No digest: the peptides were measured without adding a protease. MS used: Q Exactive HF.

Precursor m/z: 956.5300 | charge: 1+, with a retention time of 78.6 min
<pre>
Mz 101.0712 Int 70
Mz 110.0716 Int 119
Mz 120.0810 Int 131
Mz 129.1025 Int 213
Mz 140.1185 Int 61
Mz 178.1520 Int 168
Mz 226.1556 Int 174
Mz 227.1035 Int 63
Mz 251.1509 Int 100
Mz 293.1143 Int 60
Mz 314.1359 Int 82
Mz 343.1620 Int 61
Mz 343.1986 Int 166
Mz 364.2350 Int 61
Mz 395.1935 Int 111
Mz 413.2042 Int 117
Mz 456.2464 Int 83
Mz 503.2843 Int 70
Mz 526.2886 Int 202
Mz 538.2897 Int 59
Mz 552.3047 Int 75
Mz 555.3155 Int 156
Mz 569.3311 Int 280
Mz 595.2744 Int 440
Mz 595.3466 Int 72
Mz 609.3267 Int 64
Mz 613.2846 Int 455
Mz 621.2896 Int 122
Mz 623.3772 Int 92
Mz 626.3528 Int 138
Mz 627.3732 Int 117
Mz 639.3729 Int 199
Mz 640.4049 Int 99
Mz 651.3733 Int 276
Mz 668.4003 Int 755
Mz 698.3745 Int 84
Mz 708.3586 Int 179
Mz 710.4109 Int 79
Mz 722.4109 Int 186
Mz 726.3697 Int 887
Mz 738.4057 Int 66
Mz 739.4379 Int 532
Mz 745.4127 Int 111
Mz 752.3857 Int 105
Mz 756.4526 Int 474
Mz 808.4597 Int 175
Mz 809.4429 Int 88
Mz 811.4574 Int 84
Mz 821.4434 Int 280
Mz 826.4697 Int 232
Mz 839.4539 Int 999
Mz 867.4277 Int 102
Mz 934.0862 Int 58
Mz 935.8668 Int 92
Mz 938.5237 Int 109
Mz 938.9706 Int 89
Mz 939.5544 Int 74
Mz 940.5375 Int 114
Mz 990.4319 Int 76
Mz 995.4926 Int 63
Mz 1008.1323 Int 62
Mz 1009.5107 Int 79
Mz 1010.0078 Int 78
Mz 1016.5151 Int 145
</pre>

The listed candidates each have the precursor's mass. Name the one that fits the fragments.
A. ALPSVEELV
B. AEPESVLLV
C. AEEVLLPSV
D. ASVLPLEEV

AEPESVLLV, candidate B.

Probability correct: 0.98
Peak annotations: 314.1359 PES internal, 413.2042 PESV internal, 526.2886 PESVL internal, 595.2744 b6-H2O, 613.2846 b6, 639.3729 PESVLL internal, 698.3745 a7, 708.3586 b7-H2O, 726.3697 b7, 756.4526 y7, 811.4574 a8, 821.4434 b8-H2O, 839.4539 b8, 938.5237 precursor-H2O